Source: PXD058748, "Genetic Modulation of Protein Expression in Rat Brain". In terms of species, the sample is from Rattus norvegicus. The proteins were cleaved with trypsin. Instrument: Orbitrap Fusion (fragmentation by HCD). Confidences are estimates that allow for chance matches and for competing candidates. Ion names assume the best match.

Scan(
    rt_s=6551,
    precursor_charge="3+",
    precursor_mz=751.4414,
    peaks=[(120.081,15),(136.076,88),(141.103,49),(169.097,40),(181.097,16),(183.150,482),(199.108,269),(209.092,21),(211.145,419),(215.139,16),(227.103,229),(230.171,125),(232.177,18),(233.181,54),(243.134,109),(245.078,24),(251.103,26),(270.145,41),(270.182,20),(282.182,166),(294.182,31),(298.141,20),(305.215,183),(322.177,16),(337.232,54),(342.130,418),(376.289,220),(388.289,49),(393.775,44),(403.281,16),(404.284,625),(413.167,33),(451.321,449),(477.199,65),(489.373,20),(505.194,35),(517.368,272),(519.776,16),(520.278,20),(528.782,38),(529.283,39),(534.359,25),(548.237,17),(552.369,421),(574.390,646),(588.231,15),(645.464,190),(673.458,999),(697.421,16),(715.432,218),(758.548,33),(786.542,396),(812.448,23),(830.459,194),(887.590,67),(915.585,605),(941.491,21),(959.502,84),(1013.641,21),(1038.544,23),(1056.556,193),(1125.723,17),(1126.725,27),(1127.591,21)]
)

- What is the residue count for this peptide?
  The peptide has 15 residues.

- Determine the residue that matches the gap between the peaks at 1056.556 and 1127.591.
  Gap 71.035: alanine (A), residue mass 71.037.

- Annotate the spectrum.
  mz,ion
136.076,imm(Y)
141.103,internal AP-CO
169.097,internal AP
183.150,internal PL-CO
199.108,internal EP-CO
209.092,internal EP-H2O
211.145,internal PL
215.139,internal LE-CO
227.103,internal EP
243.134,internal LE
245.078,internal ED
270.182,internal IGV
282.182,internal PLA
298.141,internal APE
305.215,cleaved tag
342.130,internal PED
376.289,a1
404.284,b1
413.167,internal APED
451.321,y1
489.373,a2
505.194,internal PEDY
517.368,b2
519.776,y6-H2O²⁺
520.278,y6-H2O²⁺ isotope
528.782,y6²⁺
529.283,y6²⁺ isotope
534.359,y2-H2O
552.369,y2
574.390,b3
645.464,a4
673.458,b4
697.421,y3-H2O
715.432,y3
758.548,a5
786.542,b5
812.448,y4-H2O
830.459,y4
887.590,a6
915.585,b6
941.491,y5-H2O
959.502,y5
1038.544,y6-H2O
1056.556,y6
1125.723,b8
1127.591,y7

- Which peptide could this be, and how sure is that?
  {"[+304.2071]-VIGVLEPLAPEDYTK[+304.2071]": "very strong"}

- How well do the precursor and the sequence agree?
  Computed m/z 751.4393, giving +2.8 ppm error.

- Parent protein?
  Elongation factor G, mitochondrial (Gfm1, Q07803), residues 552 to 566.

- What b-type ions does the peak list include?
  b1, b2, b3, b4, b5, b6 and b8.

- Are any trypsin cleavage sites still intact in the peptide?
  No, none.